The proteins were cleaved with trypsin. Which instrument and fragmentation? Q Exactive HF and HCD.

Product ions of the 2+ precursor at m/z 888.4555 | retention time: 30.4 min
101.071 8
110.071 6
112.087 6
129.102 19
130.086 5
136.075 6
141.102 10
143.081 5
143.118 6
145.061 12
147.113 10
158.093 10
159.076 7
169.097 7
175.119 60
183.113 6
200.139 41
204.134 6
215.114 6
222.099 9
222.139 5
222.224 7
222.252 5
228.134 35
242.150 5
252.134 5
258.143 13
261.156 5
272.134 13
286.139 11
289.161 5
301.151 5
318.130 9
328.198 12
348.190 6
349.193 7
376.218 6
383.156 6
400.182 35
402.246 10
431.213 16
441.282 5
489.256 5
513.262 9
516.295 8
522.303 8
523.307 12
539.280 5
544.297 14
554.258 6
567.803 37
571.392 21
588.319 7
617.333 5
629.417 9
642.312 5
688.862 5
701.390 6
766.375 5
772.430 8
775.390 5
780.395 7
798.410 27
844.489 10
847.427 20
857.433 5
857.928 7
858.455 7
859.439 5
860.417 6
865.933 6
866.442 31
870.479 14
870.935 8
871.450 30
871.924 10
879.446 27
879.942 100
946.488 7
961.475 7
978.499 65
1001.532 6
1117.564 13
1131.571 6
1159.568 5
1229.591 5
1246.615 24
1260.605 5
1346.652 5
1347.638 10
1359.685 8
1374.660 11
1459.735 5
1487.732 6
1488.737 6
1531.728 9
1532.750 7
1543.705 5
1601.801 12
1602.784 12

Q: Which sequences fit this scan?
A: NLD[Carbamidomethyl]IERPTYTNLNR (confidence 85%) / anything else (confidence 15%)

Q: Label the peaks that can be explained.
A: 112.087 imm R-NH3, 136.075 imm Y, 158.093 y1-NH3, 175.119 y1, 200.139 a2, 228.134 b2, 258.143 LD[Carbamidomethyl]-CO internal, 272.134 y2-NH3, 286.139 LD[Carbamidomethyl] internal, 289.161 y2, 383.156 b3-NH3, 400.182 b3, 402.246 y3, 513.262 b4, 516.295 y4, 567.803 y9++, 617.333 y5, 642.312 b5, 688.862 y11++, 766.375 y12-NH3++, 780.395 y6, 798.410 b6, 879.446 parent-H2O++, 879.942 parent-NH3++, 961.475 y8-NH3, 978.499 y8, 1117.564 y9-NH3, 1131.571 a9, 1159.568 b9, 1246.615 y10-NH3, 1260.605 b10, 1359.685 y11-NH3, 1374.660 b11, 1487.732 b12, 1488.737 b12 iso1, 1531.728 y12-NH3, 1601.801 b13

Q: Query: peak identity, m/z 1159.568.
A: The ion b9 accounts for m/z 1159.568: the first 9 residues (NLDIERPTY), charge 1+.

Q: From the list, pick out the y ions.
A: y1, y2, y3, y4, y5, y6, y8, y9 and y11.